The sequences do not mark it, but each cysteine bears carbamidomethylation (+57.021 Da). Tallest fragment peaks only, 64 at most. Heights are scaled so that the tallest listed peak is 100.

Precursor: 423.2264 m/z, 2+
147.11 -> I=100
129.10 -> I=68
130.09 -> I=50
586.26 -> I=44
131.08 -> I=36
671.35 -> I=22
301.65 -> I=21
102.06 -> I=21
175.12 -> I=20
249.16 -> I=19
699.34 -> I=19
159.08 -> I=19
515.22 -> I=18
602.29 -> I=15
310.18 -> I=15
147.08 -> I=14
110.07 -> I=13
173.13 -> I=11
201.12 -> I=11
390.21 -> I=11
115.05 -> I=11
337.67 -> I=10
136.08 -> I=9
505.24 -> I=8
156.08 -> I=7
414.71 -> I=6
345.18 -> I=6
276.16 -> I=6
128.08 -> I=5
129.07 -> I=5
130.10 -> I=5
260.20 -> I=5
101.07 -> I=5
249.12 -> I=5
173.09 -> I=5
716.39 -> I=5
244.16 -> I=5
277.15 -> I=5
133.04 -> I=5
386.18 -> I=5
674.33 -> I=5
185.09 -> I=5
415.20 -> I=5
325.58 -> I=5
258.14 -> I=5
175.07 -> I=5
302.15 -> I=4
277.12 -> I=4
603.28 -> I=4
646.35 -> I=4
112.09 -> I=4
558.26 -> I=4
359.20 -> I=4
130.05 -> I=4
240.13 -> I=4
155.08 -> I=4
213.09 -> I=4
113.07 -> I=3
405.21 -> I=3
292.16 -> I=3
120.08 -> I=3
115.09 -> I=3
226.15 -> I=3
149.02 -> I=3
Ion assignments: 147.11 [y1], 260.20 [y2], 386.18 [b3], 515.22 [b4], 586.26 [b5], 699.34 [b6], 129.10 [y1-H2O], 130.09 [y1-NH3], 671.35 [a6], 414.71 [prec-NH3 2+], 102.06 [immonium E], 112.09 [immonium R-NH3]
Hits:
* NRDEAIK (high)
Modified residues: none
Mass error: -2.4 ppm
Matched intensity: 47%
Cleavages seen: 4 of 6
Order not shown by the fragments: N1-D3

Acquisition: The sample derives from Homo sapiens. Conditions of this sample: strain: SH-SY5Y; material: cells; genotype: TurboID-TDP43 wild type; extract: streptavidin pull-down. Protease: trypsin. Run on Q Exactive, fragmented with HCD.